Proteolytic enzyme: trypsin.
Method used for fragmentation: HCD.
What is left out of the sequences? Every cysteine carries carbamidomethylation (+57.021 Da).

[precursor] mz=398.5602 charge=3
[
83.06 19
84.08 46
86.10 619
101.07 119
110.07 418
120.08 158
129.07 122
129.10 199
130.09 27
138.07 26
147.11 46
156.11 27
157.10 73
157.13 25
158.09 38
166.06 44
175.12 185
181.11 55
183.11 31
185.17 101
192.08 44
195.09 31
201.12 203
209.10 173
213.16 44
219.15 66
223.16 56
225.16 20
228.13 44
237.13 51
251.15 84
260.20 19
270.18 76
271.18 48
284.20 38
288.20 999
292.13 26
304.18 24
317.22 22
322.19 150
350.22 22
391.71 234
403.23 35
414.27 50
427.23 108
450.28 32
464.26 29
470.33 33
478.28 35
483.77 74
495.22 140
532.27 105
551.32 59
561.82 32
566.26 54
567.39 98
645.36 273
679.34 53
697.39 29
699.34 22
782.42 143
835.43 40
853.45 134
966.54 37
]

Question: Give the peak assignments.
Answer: 86.10 -> imm(L/I), 101.07 -> a2, 110.07 -> imm(H), 129.07 -> b2, 129.10 -> GV-CO internal, 157.10 -> GV internal, 158.09 -> y1-NH3, 175.12 -> y1, 181.11 -> AH-CO internal, 185.17 -> VL-CO internal, 209.10 -> AH internal, 213.16 -> VL internal, 223.16 -> HL-CO internal, 228.13 -> b3, 251.15 -> HL internal, 270.18 -> GVL internal, 271.18 -> y2-NH3, 284.20 -> VLA internal, 288.20 -> y2, 322.19 -> LAH internal, 391.71 -> y6²⁺, 403.23 -> y3, 427.23 -> y7²⁺, 483.77 -> y8²⁺, 495.22 -> HLED internal, 532.27 -> y4, 561.82 -> y10²⁺, 645.36 -> y5, 782.42 -> y6, 853.45 -> y7, 966.54 -> y8

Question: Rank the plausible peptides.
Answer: AGVLAHLEDIR, secure

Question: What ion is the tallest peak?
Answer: m/z 288.20 is labelled y2, which refers to the last 2 residues (IR), charge 1+.